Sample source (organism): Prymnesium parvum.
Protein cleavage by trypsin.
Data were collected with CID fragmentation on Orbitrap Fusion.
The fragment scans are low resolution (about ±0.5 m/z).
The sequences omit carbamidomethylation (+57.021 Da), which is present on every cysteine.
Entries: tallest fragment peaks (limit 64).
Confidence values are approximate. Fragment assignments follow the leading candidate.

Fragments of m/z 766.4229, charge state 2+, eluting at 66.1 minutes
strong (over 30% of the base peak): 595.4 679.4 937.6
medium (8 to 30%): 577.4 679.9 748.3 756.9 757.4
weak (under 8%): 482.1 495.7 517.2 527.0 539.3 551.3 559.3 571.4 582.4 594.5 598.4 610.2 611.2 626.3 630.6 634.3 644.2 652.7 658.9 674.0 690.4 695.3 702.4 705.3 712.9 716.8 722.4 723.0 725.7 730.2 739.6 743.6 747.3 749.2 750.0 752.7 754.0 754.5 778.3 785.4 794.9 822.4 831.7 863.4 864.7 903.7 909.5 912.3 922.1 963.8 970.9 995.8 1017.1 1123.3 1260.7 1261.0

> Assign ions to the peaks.
739.6: y8
937.6: y10
679.4: y14²⁺
595.4: b6
577.4: b6-H2O
757.4: parent-H2O²⁺

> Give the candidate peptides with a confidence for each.
SSPPLLPTAAQAGPPK
Reliability: 0.98

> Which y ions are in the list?
y8, y10 and y14.

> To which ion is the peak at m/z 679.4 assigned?
Identity of m/z 679.4: y14²⁺ - the last 14 residues (PPLLPTAAQAGPPK), charge 2+.

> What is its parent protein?
CCR4-NOT transcription complex subunit 1 (AB1Y20_001101, A0AB34KCL7), residues 1065 to 1080.